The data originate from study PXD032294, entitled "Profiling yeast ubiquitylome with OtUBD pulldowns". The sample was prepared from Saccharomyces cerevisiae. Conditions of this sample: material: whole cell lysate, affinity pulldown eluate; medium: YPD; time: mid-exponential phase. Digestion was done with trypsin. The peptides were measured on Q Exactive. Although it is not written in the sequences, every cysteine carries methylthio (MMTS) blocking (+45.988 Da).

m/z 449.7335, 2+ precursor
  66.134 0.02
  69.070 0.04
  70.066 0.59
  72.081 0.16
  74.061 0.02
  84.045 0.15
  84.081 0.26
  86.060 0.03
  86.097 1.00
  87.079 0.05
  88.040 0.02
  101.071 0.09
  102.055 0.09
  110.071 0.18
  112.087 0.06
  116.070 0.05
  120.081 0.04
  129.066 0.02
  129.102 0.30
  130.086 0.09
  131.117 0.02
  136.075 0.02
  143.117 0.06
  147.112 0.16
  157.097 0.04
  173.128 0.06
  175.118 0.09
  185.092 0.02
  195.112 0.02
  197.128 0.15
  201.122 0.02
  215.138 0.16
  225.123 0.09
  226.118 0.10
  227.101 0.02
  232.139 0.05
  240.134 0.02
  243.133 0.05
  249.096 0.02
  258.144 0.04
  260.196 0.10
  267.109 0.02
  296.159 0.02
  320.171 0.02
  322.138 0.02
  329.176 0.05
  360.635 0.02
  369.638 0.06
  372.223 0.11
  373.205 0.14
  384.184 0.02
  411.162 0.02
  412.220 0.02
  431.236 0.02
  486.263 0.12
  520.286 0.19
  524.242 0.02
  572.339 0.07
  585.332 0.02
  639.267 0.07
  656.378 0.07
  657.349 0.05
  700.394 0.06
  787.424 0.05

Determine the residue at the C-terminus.
K, that is, lysine.

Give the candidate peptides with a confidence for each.
1) SGEHLDLK (95%)

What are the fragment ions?
84.045 [imm. E-H2O], 84.081 [imm. K-NH3], 86.097 [imm. L/I], 88.040 [imm. D], 102.055 [imm. E], 110.071 [imm. H], 129.102 [y1-H2O], 130.086 [y1-NH3], 147.112 [y1], 260.196 [y2], 411.162 [b4], 524.242 [b5], 639.267 [b6]